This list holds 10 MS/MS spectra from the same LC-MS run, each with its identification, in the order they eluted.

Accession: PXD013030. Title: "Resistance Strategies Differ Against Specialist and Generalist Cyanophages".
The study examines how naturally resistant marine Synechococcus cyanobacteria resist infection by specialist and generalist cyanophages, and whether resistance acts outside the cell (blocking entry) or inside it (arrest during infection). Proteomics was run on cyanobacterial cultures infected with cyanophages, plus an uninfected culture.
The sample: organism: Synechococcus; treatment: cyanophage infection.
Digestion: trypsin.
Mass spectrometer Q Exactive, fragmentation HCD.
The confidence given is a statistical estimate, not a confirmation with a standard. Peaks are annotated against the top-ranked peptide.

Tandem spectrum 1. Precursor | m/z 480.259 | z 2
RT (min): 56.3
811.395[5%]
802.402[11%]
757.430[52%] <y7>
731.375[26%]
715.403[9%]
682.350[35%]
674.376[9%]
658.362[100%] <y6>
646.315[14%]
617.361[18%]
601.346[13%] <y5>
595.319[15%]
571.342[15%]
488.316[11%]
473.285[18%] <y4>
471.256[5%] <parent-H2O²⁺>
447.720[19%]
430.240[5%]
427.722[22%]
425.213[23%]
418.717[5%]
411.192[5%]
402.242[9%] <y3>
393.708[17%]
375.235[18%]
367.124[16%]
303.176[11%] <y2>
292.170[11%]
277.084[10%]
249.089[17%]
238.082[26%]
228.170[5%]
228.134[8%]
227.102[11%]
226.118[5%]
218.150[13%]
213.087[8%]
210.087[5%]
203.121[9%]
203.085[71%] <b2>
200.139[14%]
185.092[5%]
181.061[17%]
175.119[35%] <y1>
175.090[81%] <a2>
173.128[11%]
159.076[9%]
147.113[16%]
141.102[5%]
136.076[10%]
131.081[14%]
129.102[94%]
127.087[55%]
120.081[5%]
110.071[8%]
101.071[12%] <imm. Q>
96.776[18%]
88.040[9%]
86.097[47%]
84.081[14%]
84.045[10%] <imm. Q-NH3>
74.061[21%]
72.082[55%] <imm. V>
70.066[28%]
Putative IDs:
1) AMVGQAVQR (99%)
Cleavages seen: 7 of 8; Residues whose order the peaks leave open: A1-M2
Apparently also in the isolation window: M[Oxidation]ESGLYSR, charge 2, m/z 479.72; its peaks: b2 277.084, y3 425.213, y5 595.319, y6 682.350, y7 811.395

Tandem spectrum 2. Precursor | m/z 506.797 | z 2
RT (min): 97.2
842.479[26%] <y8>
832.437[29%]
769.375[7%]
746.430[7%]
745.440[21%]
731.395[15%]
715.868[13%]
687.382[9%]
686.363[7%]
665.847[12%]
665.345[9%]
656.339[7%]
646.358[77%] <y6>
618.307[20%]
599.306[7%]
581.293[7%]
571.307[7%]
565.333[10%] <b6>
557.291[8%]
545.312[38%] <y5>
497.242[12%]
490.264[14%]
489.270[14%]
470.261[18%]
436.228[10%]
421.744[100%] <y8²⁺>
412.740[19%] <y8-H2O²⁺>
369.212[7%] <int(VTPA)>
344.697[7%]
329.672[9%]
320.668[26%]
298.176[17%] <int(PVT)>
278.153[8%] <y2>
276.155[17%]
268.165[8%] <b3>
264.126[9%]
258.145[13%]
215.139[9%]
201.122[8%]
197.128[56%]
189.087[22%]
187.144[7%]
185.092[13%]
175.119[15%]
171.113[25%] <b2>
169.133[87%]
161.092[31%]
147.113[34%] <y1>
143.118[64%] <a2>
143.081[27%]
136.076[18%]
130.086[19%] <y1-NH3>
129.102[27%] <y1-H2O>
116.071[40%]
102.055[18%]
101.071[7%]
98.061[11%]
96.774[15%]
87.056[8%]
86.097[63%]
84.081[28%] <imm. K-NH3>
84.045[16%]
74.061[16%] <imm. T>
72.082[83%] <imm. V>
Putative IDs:
1) AVPVTPAVMK (99%)
Cleavages seen: 7 of 9; Residues whose order the peaks leave open: A1-V2, A7-V8

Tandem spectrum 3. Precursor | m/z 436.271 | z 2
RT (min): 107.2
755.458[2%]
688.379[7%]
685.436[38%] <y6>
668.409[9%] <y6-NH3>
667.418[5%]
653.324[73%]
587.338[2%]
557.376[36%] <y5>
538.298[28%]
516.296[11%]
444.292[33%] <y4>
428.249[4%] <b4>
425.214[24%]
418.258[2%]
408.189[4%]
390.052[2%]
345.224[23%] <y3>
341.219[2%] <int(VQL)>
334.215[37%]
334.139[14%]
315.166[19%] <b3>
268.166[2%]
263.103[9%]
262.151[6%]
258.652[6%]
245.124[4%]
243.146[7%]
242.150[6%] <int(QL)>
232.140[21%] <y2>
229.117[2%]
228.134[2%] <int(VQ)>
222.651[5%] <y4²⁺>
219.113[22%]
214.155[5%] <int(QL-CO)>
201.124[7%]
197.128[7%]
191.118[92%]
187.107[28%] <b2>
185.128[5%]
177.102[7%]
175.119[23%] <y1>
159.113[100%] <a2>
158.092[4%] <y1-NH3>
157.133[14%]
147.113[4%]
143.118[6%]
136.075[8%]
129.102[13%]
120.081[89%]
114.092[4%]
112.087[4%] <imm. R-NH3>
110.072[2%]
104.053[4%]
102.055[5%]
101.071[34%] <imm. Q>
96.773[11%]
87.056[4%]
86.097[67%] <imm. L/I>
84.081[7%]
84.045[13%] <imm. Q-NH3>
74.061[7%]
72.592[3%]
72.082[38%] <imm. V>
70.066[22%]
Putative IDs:
1) SVQLVLGR (99%)
Cleavages seen: 6 of 7; Residues whose order the peaks leave open: S1-V2
Apparently also in the isolation window: AFDIYSR, charge 2, m/z 436.22; its peaks: b2 219.113, y2 262.151, b3 334.139, y3 425.214, y4 538.298, y5 653.324

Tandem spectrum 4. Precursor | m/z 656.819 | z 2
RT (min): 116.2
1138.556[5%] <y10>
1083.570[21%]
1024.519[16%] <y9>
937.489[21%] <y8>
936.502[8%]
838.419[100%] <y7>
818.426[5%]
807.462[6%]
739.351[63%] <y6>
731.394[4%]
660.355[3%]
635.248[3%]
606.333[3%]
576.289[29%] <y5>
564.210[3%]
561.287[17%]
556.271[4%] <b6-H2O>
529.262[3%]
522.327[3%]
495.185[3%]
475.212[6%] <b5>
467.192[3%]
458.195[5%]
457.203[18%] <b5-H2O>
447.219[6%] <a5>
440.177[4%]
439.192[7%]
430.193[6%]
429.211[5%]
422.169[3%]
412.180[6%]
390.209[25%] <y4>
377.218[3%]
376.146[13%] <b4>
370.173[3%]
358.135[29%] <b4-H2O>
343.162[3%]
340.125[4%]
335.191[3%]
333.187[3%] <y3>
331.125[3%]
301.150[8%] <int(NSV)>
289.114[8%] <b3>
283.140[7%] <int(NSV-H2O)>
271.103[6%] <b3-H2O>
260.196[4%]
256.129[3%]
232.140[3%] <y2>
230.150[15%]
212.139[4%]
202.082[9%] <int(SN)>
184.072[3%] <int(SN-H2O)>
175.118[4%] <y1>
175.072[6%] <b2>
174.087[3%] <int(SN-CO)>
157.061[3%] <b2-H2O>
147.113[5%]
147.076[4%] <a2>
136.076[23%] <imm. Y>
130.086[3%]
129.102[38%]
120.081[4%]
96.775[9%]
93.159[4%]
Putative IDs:
1) SSNSVVYWGTGR (99%)
Cleavages seen: 10 of 11; Residues whose order the peaks leave open: none

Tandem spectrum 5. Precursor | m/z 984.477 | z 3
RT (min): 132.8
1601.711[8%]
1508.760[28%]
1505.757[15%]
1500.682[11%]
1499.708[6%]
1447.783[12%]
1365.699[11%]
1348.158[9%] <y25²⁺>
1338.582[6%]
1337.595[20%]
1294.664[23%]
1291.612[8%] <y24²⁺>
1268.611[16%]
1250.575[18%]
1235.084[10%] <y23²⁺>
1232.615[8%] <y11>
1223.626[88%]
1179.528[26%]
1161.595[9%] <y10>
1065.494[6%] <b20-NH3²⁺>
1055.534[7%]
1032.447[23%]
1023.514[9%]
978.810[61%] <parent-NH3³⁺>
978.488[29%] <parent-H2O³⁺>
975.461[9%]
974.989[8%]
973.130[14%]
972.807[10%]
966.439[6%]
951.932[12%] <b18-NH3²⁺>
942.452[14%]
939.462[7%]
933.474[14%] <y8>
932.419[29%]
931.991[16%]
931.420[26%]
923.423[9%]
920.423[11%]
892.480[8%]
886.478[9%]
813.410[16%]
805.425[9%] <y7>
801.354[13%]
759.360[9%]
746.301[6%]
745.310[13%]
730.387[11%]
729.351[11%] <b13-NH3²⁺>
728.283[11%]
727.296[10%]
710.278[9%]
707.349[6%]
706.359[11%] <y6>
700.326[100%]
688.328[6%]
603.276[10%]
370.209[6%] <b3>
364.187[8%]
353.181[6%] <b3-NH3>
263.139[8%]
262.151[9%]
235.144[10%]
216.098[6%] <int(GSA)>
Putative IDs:
1) QQLINTHQTHGTDTGSAEVQVAMLSER (90%)
Cleavages seen: 8 of 26; Residues whose order the peaks leave open: N5-S16, E18-V19, A22-R27

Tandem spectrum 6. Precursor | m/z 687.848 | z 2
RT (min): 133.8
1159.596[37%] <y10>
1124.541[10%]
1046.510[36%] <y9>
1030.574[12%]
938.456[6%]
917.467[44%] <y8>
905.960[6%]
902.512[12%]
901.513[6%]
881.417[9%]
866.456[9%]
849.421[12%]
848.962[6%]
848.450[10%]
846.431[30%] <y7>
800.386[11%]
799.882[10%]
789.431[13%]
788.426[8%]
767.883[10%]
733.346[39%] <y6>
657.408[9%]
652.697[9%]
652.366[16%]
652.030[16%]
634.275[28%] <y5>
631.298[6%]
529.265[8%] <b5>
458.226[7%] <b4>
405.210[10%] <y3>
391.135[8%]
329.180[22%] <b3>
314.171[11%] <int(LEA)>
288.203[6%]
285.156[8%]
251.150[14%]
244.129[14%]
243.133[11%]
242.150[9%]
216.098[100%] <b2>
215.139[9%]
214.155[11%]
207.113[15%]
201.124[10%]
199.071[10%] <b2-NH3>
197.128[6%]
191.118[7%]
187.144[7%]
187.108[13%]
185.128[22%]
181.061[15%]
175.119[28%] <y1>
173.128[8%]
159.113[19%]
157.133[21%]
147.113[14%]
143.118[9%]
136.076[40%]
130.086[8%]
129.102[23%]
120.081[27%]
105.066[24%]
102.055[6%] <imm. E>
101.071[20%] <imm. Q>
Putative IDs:
1) SQLEALVNDTER (99%)
Cleavages seen: 8 of 11; Residues whose order the peaks leave open: S1-Q2, N8-D9, T10-E11

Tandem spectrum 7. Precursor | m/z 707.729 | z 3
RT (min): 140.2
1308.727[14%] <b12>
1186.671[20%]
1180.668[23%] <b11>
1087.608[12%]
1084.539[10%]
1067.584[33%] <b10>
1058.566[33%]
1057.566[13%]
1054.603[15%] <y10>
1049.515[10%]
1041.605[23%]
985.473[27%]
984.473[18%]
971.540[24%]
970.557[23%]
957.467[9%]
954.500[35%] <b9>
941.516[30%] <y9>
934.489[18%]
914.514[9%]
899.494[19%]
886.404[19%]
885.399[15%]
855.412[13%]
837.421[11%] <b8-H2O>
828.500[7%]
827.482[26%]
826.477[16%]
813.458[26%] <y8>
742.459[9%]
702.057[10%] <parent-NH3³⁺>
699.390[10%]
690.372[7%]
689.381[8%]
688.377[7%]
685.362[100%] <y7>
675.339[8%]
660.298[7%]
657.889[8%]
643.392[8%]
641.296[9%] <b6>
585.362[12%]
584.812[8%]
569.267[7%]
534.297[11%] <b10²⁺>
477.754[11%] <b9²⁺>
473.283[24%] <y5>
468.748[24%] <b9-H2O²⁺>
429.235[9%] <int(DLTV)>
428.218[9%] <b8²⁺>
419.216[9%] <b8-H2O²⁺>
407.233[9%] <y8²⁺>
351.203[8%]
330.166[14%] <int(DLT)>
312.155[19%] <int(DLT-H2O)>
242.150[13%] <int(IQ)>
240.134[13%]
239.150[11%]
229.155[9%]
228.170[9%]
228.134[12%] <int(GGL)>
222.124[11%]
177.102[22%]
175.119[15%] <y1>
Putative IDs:
1) NSRPADLTVLIQKPDAGGLR (90%)
Cleavages seen: 9 of 19; Residues whose order the peaks leave open: N1-D6, L7-T8, P14-D15, A16-L19

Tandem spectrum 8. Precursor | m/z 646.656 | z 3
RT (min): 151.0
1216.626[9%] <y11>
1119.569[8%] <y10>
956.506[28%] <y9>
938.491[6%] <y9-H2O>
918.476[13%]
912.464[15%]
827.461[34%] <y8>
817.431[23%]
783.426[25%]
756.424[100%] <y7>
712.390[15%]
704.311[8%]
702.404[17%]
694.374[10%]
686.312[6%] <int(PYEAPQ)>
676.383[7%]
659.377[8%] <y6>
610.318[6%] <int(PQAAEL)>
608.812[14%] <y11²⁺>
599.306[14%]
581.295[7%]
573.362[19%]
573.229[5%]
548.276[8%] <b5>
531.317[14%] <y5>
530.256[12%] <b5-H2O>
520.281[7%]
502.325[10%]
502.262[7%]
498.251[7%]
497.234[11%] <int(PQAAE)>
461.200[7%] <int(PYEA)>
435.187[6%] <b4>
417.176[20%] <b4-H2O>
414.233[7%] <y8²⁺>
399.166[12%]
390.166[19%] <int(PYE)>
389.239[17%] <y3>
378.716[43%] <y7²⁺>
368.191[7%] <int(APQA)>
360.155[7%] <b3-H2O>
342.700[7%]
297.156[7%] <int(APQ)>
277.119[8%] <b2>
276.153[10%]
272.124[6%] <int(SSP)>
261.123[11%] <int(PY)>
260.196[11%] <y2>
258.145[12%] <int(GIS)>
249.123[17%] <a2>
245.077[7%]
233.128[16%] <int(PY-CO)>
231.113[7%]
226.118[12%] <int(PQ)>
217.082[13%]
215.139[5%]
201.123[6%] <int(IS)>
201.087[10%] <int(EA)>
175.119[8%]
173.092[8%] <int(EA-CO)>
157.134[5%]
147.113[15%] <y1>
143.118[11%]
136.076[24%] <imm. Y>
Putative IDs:
1) EFTGISSPYEAPQAAELK (99%)
Cleavages seen: 13 of 17; Residues whose order the peaks leave open: E1-F2, T3-G4

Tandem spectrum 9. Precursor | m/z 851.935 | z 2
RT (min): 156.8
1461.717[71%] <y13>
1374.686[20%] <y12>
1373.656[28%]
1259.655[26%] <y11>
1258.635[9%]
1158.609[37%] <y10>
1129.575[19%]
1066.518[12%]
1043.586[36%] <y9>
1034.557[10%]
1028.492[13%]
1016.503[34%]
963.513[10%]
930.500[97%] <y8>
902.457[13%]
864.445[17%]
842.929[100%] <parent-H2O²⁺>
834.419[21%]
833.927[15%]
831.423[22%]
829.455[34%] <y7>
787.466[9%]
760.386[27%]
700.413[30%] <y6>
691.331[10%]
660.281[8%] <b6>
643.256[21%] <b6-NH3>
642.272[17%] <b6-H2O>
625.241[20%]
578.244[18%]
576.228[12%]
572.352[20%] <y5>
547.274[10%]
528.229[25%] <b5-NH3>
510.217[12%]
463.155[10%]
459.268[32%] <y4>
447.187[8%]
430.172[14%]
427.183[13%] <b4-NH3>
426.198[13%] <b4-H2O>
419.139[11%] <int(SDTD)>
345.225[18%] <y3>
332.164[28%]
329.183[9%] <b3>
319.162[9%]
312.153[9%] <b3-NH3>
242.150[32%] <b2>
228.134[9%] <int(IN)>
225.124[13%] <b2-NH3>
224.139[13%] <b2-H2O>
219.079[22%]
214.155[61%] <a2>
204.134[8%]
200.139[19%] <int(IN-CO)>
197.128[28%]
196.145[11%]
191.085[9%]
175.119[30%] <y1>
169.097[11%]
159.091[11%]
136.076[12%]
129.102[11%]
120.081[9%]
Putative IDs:
1) QLSDTDITEQINGLR (99%)
Cleavages seen: 12 of 14; Residues whose order the peaks leave open: Q1-L2, G13-L14

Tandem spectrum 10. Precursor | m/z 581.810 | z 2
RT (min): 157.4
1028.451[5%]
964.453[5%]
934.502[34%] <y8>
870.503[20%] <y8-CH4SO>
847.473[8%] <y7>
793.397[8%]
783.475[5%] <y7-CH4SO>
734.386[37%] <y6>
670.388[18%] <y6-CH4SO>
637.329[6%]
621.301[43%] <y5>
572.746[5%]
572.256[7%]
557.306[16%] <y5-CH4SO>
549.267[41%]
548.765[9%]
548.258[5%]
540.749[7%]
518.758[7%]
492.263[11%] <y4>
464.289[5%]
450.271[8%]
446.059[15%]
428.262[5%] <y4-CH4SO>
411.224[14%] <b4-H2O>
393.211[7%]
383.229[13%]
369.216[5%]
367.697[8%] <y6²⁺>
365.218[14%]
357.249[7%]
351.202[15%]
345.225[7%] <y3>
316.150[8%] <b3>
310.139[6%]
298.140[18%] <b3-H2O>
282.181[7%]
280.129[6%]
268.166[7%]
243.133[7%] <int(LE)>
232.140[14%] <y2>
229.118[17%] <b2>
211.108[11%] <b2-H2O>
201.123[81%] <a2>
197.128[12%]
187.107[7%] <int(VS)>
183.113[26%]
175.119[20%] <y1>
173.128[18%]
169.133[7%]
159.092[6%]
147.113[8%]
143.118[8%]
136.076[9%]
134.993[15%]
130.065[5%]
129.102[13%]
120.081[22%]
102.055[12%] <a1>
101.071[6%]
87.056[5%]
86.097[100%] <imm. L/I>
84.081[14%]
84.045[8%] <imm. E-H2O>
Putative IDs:
1) EVSLLEM[Oxidation]IGR (99%)
Cleavages seen: 8 of 9; Residues whose order the peaks leave open: E1-V2